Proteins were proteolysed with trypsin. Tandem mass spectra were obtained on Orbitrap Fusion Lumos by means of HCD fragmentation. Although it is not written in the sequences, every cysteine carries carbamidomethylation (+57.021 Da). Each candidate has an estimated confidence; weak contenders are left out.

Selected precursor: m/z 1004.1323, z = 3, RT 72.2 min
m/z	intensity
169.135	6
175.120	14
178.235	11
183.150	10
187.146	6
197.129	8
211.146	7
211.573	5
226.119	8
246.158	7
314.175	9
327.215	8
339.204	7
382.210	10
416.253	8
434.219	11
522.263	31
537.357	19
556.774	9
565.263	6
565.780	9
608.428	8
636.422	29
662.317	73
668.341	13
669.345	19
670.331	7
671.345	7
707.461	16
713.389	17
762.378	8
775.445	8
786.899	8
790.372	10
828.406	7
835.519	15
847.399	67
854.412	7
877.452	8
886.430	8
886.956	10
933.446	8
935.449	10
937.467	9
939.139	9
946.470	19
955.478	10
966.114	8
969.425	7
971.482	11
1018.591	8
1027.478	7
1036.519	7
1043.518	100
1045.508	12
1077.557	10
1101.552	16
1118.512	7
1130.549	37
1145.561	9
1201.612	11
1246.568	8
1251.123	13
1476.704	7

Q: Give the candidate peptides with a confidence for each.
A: GRIPIVAQNS[Phospho]EEES[Phospho]PLSPVGQPMGMAR
Probability correct: 95%

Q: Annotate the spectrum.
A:
- y1 +R, 175.120
- y2 +A, 246.158
- y4 +GM, 434.219
- y5 +M, 565.263
- y6 +P, 662.317
- y7 +Q, 790.372
- y8 +G, 847.399
- y9 +V, 946.470
- y10 +P, 1043.518
- y10++, 522.263
- y11 +S, 1130.549
- y11++, 565.780
- b3 +GRI, 327.215
- b5 +PI, 537.357
- b6 +V, 636.422
- b7 +A, 707.461
- b8 +Q, 835.519
- y11-H2O++, 556.774
- b10-H3PO4, 1018.591
- b17-H3PO4++, 935.449
- a6, 608.428
- internal PV-CO, 169.135
- internal IP-CO, 183.150
- internal PV, 197.129
- internal IP, 211.146
- internal QP, 226.119
- internal PVGQ, 382.210

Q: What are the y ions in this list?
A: y1, y2, y4, y5, y6, y7, y8, y9, y10 and y11.

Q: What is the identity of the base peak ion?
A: m/z 1043.518: y10, the last 10 residues (PVGQPMGMAR), charge 1+.